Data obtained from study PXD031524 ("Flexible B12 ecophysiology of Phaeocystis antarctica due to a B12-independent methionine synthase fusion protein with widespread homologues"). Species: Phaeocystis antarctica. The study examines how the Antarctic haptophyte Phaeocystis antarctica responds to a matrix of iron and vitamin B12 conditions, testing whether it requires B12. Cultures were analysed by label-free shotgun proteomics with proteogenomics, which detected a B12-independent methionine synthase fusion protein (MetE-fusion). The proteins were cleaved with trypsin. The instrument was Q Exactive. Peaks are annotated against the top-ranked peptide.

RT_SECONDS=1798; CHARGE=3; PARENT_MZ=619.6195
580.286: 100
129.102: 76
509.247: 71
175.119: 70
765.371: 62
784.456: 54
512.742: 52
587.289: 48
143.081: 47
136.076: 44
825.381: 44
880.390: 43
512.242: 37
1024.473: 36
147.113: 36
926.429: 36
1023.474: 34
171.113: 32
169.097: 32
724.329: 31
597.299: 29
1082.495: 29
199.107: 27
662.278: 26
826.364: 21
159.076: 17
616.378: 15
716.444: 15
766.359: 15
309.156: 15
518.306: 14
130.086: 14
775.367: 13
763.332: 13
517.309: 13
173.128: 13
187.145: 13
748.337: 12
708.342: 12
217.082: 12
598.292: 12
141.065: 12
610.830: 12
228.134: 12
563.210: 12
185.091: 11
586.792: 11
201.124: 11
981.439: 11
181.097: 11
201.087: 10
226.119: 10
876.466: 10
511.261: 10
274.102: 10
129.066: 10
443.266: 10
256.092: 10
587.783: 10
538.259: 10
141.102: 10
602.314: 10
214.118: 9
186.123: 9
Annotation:
  136.076 Imm-Y
  175.119 y1
  256.092 internal TDG-H2O
  274.102 internal TDG
  509.247 y4
  563.210 b5
  580.286 y5
  598.292 y11++
  662.278 b6
  708.342 y6
  748.337 y7-NH3
  765.371 y7
  775.367 b7
  880.390 y8
  981.439 y9
  1082.495 y10
Match: DM(+15.99)KGDVITTDGQAGNYR
Est. probability: 99%
Molecular formula: C75H121N23O30S
Calculated monoisotopic mass: 1855.8370 Da
Intensity explained: 34%
Bond coverage: 10 of 16
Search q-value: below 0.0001
Protein's organism: Phaeocystis antarctica
Neutral mass: 1855.837 Da
Order taken from the database: D1-D5, G14-Y16